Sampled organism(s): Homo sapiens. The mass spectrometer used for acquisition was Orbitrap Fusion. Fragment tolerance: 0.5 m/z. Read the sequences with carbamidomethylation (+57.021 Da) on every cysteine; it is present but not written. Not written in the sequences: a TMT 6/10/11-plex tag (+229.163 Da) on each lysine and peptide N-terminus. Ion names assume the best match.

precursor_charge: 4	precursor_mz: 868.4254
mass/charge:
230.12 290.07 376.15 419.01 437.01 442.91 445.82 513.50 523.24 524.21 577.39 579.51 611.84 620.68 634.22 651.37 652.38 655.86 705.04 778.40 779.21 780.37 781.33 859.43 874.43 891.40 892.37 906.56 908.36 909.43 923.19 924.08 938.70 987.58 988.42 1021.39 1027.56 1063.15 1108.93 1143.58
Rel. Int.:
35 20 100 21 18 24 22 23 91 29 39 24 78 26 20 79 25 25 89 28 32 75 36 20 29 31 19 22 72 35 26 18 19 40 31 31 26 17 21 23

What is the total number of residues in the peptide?
24 residues.

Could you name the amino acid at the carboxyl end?
K, lysine.

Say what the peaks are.
m/z 376.15: y(1) +K
m/z 523.24: y(2) +F
m/z 651.37: y(3) +Q
m/z 780.37: y(4) +E
m/z 908.36: y(5) +Q
m/z 1021.39: y(6) +I
m/z 705.04: b(10)++
m/z 778.40: b(11)++ +F
m/z 923.19: b(13)++ +CE
m/z 987.58: b(14)++ +E
m/z 1108.93: b(16)++ +LE
m/z 634.22: y(3)-NH3
m/z 891.40: y(5)-NH3
m/z 655.86: b(10)-H3PO4++
m/z 938.70: b(14)-H3PO4++
m/z 620.68: b(8)++ or b(9)-H3PO4++
m/z 524.21: y(2) iso1
m/z 652.38: y(3) iso1
m/z 781.33: y(4) iso1
m/z 892.37: y(5)-NH3 iso1
m/z 909.43: y(5) iso1

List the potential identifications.
RVSM[+15.9949]ILQS[+79.9663]PAFCEELESM[+15.9949]IQEQFK
Confidence in the match: 85%
Not ruled out: RVS[+79.9663]M[+15.9949]ILQSPAFCEELESM[+15.9949]IQEQFK, probability 15%
The site of the modification is ambiguous.

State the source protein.
Alpha-adducin (ADD1, P35611), residues 57 to 80.

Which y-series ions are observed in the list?
y1, y2, y3, y4, y5 and y6.

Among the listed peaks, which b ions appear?
b10, b11, b13, b14 and b16.

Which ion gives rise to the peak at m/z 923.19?
m/z 923.19 is due to b(13)++, that is, the first 13 residues (RVSMILQSPAFCE), charge 2+.